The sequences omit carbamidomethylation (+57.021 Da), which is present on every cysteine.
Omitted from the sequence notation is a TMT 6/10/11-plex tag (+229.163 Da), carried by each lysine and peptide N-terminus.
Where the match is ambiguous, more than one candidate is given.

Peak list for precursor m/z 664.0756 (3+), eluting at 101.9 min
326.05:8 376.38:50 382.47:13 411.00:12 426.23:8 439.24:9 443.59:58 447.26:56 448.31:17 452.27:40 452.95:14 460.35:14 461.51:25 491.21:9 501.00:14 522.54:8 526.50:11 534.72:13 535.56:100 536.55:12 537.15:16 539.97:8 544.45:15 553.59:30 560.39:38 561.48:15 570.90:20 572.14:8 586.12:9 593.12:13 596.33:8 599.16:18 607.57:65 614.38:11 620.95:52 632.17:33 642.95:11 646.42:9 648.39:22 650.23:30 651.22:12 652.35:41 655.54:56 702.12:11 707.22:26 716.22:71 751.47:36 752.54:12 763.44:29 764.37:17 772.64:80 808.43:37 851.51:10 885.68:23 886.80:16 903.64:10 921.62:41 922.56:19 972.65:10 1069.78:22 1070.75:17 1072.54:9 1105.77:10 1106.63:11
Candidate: IHAVLGTPSPEVLAK
Est. probability: 99%
PTMs: only the fixed ones
Molecular formula: C86[13C]8H158N20[15N]2O24
Monoisotopic mass: 1989.2028 Da
Precursor error: +1.1 ppm
Matched intensity: 58%
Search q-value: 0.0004
From protein: MAPK/MAK/MRK overlapping kinase (PAPYR_1548, A0ABQ8UVT8)
Protein positions: 214-228
Assigned peaks:
| m/z | ion |
|---|---|
| 376.38 | y1 |
| 447.26 | y2 |
| 560.39 | y3 |
| 885.68 | y6 |
| 443.59 | y6²⁺ |
| 972.65 | y7 |
| 1069.78 | y8 |
| 535.56 | y8²⁺ |
| 586.12 | y9²⁺ |
| 614.38 | y10²⁺ |
| 326.05 | b4²⁺ |
| 763.44 | b5 |
| 382.47 | b5²⁺ |
| 411.00 | b6²⁺ |
| 921.62 | b7 |
| 461.51 | b7²⁺ |
| 1105.77 | b9 |
| 553.59 | b9²⁺ |
| 716.22 | b12²⁺ |
| 772.64 | b13²⁺ |
| 808.43 | b14²⁺ |
| 501.00 | b8-H2O²⁺ |
| 593.12 | b10-H2O²⁺ |
| 452.27 | a2 |
| 448.31 | y2+i |
| 561.48 | y3+i |
| 764.37 | b5+i |
| 886.80 | y6+i |
| 922.56 | b7+i |
| 1070.75 | y8+i |

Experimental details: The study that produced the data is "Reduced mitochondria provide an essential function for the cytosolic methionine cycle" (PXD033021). Source species: Paratrimastix pyriformis. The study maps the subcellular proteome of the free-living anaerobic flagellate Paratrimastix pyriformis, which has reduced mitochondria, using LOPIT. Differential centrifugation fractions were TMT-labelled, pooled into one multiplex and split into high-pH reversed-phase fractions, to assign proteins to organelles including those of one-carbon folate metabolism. Sample details: material: cells; tmt channels: differential centrifugation subcellular fractions (LOPIT). Digestion was done with trypsin. These are CID spectra acquired on Orbitrap Fusion. Fragment tolerance: 0.5 m/z.